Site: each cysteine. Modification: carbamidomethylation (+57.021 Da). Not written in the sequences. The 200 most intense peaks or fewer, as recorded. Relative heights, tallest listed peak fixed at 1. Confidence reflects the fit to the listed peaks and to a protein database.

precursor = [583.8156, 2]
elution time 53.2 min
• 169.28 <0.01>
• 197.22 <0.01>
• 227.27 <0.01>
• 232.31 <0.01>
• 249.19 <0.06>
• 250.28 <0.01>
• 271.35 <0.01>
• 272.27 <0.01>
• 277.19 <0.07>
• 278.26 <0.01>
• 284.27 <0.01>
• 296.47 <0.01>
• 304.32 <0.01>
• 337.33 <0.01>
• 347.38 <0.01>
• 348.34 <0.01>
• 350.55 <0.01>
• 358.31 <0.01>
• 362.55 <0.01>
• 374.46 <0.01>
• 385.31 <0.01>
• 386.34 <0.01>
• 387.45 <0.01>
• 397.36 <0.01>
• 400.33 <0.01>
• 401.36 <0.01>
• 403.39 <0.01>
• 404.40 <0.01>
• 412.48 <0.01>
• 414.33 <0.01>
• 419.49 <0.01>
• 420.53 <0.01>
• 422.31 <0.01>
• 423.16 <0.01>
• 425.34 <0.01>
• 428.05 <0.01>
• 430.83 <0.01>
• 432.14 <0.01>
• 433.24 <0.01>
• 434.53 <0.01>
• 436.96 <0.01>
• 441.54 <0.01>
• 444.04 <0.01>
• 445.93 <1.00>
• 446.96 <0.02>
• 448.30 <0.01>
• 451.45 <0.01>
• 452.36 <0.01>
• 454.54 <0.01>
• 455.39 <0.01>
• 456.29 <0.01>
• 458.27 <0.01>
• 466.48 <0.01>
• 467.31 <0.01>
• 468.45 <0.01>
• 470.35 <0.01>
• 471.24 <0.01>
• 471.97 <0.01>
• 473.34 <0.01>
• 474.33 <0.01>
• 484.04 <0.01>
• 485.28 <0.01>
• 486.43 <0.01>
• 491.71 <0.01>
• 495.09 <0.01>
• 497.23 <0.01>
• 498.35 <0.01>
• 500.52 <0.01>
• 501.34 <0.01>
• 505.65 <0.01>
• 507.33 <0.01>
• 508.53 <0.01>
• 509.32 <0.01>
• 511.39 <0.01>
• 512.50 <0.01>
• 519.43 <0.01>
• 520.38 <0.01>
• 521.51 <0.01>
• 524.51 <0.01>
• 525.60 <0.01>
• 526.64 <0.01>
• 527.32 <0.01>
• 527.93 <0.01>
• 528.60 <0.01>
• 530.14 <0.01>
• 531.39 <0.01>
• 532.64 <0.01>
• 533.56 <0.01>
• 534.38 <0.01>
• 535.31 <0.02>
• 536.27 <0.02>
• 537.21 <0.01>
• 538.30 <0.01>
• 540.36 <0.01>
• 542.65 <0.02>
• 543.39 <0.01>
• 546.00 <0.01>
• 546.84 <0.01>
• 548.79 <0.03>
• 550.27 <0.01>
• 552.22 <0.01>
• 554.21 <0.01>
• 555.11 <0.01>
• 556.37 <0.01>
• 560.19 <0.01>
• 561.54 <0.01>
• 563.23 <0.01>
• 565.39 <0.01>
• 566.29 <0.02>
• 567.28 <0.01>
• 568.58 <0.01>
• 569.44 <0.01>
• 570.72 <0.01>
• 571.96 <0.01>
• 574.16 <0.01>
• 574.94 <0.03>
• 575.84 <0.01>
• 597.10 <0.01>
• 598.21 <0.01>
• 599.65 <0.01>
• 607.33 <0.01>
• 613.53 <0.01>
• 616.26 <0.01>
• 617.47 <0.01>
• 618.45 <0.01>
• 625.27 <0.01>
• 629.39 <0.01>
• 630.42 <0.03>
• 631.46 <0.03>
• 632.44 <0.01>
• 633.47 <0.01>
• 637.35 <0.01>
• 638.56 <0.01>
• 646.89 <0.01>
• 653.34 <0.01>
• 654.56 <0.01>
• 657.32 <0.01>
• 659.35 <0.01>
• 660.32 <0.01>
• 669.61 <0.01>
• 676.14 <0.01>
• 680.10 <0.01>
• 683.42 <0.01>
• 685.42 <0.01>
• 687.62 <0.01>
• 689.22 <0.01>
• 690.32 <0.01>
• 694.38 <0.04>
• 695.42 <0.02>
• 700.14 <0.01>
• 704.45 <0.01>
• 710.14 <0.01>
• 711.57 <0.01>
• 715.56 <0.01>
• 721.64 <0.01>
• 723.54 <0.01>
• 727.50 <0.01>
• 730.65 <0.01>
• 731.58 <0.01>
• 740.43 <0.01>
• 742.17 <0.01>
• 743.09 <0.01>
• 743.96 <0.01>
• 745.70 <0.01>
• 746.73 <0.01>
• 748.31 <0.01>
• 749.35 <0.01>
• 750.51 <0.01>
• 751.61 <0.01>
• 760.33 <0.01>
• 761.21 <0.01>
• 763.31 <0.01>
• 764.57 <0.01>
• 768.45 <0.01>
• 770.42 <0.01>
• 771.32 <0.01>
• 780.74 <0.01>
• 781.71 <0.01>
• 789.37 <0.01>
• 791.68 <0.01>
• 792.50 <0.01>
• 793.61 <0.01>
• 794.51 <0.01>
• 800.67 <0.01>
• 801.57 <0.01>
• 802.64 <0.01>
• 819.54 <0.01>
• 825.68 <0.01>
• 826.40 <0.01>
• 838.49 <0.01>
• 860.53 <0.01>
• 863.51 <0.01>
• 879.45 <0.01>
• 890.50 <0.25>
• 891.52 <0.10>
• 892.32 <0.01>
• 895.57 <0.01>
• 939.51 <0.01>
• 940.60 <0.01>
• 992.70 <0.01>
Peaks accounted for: y_6 694.38; y_8 +PV 890.50; y_8 2+ 445.93; b_2 +LY 277.19; a_2 249.19; p-H2O 2+ 574.94; y_6 13C 695.42; y_8 13C 891.52
Leading candidate: LYPVGSFVER, probability 90%
Mods: none
Formula: C55H83N13O15
Calculated monoisotopic mass: 1165.6132 Da
Error: +3.0 ppm
Matched intensity: 64%
Backbone bonds with an ion: 2 of 9
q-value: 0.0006
Observed mass: 1165.617 Da

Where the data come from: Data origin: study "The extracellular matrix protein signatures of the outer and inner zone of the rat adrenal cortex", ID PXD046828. Taxon: Rattus norvegicus. The sample: strain: Sprague-Dawley; extract: decellularized extracellular matrix; sex: female. Proteins were cut into peptides with trypsin. Acquired on LTQ Orbitrap Velos with CID. Fragment masses are of low resolution, good to about 0.5 m/z.